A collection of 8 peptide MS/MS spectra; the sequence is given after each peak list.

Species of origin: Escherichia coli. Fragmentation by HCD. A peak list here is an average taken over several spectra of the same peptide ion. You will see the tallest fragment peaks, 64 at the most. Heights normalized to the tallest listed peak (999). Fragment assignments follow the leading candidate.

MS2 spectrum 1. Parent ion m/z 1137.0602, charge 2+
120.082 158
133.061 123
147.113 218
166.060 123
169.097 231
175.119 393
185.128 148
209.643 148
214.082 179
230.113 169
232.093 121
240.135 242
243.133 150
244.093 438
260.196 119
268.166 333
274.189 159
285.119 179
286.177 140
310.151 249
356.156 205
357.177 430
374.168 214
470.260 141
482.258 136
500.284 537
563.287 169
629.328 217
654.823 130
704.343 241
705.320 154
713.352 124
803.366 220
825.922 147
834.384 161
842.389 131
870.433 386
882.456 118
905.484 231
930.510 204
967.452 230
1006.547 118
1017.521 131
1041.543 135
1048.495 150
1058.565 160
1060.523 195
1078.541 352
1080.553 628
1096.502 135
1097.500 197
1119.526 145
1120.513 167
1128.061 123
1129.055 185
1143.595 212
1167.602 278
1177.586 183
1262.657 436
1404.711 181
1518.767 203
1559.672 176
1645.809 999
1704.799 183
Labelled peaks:
120.08 → imm F
169.10 → b2
175.12 → y1
240.14 → b3
563.29 → y10-H2O++
704.34 → b14-H2O++
713.35 → b14++
905.48 → y8
1006.55 → y9
1017.52 → y18++
1128.06 → p-H2O++
1143.60 → y10
1404.71 → y13
1518.77 → y14
1704.80 → y15
Call: APALSEWNGGFHTGQLLTSMR, probability 99%

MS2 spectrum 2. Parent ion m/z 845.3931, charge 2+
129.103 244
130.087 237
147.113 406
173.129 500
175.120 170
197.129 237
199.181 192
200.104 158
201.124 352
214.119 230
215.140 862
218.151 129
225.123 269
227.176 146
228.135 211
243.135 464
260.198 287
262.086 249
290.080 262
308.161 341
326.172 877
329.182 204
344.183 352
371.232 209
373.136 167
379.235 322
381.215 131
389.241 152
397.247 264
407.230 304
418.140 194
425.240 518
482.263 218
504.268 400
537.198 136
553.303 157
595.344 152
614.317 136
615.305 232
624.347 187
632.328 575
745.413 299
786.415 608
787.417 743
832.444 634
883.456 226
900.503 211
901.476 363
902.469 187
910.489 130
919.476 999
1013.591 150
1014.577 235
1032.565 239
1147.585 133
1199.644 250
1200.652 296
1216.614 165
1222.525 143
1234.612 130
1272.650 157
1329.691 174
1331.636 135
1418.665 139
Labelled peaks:
129.10 → y1-H2O
130.09 → y1-NH3
147.11 → y1
201.12 → y2-NH3
218.15 → y2
262.09 → a2
290.08 → b2
381.22 → y3
418.14 → b3
482.26 → y4
595.34 → y5
910.49 → y8
1272.65 → y11
Call: C(+57.02)EQTNFDTVLTYAK, probability 90%

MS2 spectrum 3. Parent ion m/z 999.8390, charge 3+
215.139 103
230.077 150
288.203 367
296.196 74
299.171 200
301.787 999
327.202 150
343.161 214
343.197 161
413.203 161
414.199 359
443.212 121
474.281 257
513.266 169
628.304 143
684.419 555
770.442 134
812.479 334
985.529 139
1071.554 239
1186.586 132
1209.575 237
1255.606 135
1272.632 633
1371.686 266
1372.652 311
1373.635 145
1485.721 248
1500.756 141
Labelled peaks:
215.14 → internal-TL
288.20 → y2
343.20 → internal-TLQ
474.28 → y3
628.30 → b6
684.42 → y5
812.48 → y6
1071.55 → y9
1255.61 → y11-NH3
1272.63 → y11
Call: AQNSNLNSDQLVTLQVSNSGDQPLWLR, probability 90%

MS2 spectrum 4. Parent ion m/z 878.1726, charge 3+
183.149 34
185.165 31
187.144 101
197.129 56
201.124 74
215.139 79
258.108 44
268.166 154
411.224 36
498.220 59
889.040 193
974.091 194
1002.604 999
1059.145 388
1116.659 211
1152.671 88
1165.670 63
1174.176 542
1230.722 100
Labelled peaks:
187.14 → internal-TI-CO
197.13 → internal-TI-H2O
215.14 → internal-TI
258.11 → internal-EQ
268.17 → b3-H2O
498.22 → b5-H2O
889.04 → y15++
974.09 → y17++
1002.60 → y18++
1059.15 → y19++
1116.66 → y20++
1152.67 → y10
1165.67 → y21-NH3++
1174.18 → y21++
1230.72 → y22++
Call: ATIN(+0.98)DIGGILELIRPLEQQGILVR, probability 90%

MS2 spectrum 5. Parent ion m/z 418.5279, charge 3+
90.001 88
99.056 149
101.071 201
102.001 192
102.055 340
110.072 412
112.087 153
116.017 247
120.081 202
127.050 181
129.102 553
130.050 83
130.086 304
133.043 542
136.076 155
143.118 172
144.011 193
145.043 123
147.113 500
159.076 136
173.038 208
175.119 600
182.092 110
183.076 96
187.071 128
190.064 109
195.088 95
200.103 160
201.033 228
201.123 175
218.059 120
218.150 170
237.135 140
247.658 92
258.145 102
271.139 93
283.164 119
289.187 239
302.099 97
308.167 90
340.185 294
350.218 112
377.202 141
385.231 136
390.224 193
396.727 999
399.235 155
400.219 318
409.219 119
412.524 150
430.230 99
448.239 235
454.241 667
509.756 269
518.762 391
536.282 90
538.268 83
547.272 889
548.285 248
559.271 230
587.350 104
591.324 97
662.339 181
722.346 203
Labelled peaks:
102.06 → imm E
112.09 → imm R-NH3
133.04 → a1
136.08 → imm Y
159.08 → internal-GE-CO
175.12 → y1
187.07 → internal-GE
190.06 → a2
218.06 → b2
283.16 → y4++
302.10 → internal-GED
340.19 → y5++
385.23 → y3-NH3
396.73 → y6++
412.52 → p-H2O+++
454.24 → y7++
509.76 → y8-H2O++
518.76 → y8++
538.27 → y9-H2O++
547.27 → y9++
662.34 → y5-NH3
Call: C(+57.02)GEDLNYARR, probability 99%

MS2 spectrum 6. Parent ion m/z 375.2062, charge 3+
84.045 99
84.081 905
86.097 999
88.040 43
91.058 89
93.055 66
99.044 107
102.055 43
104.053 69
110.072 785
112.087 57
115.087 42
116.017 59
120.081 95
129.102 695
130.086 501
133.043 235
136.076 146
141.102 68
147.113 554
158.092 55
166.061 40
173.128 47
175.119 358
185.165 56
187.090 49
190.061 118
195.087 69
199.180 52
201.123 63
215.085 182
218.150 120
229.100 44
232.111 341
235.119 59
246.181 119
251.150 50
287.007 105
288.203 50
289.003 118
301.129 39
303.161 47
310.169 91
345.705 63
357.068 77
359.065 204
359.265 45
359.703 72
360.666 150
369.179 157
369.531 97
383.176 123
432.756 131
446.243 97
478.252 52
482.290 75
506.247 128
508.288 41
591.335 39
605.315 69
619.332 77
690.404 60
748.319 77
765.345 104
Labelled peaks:
84.08 → imm K-NH3
86.10 → imm L/I
88.04 → imm D
110.07 → imm H
112.09 → imm R-NH3
129.10 → y1-H2O
130.09 → y1-NH3
133.04 → a1
147.11 → y1
232.11 → a2
235.12 → internal-PH
246.18 → y2
251.15 → internal-HL
359.27 → y3
369.53 → p-NH3+++
383.18 → b6++
432.76 → y7++
482.29 → y8++
506.25 → internal-DRPH
748.32 → b6-NH3
765.35 → b6
Call: C(+57.02)VDRPHLVK, probability 99%

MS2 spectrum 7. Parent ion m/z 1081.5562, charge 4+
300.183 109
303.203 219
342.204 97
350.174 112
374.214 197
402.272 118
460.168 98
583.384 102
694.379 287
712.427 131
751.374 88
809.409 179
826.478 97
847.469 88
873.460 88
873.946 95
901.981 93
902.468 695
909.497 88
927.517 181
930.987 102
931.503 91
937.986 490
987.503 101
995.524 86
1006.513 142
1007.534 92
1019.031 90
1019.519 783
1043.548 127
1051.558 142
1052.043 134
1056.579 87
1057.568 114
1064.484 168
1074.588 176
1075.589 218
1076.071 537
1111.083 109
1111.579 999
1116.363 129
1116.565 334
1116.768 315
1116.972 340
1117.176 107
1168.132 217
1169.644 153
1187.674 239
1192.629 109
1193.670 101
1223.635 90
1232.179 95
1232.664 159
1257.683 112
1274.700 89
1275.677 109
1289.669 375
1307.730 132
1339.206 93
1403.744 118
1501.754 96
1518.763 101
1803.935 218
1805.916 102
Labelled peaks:
303.20 → y3
342.20 → b3
402.27 → y4
460.17 → internal-SEDQ
583.38 → b5
694.38 → y6
712.43 → b6
751.37 → b13-NH3++
809.41 → y7
826.48 → b7
873.46 → b15++
902.47 → y16++
909.50 → b8-H2O
927.52 → b8
937.99 → y17++
1019.52 → y18++
1056.58 → b9-H2O
1057.57 → b9-NH3
1074.59 → b9
1075.59 → b9 isotope
1076.07 → y19++
1111.58 → y20++
1168.13 → y21++
1187.67 → b10
1223.64 → y22-NH3++
1257.68 → b11-NH3
1274.70 → b11
1289.67 → y23++
1339.21 → y24++
1403.74 → b12
1501.75 → b13-NH3
1518.76 → b13
1803.94 → y16
Call: DLIKIENTFLSEDQVDQLALYAPQATVNRIDN(+0.98)YEVVGK, probability 95%

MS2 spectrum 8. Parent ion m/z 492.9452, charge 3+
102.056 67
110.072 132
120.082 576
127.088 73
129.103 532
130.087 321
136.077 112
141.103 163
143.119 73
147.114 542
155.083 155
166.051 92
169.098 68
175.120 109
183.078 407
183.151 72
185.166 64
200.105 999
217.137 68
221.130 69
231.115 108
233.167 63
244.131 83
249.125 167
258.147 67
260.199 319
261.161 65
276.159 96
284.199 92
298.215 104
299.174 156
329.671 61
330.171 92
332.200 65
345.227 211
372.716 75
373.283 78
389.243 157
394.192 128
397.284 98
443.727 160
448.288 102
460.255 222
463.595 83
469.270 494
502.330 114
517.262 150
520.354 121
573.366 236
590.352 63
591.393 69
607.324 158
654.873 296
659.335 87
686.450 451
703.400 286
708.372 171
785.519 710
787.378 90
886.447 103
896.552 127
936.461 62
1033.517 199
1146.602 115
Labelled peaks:
102.06 → imm E
120.08 → imm F
129.10 → y1-H2O
130.09 → y1-NH3
141.10 → a2
147.11 → y1
169.10 → b2
260.20 → y2
373.28 → y3
469.27 → y11+++
520.35 → y4
590.35 → y9++
654.87 → y10++
703.40 → y11++
787.38 → internal-PERFQE
Call: APERFQEVFILK, probability 99%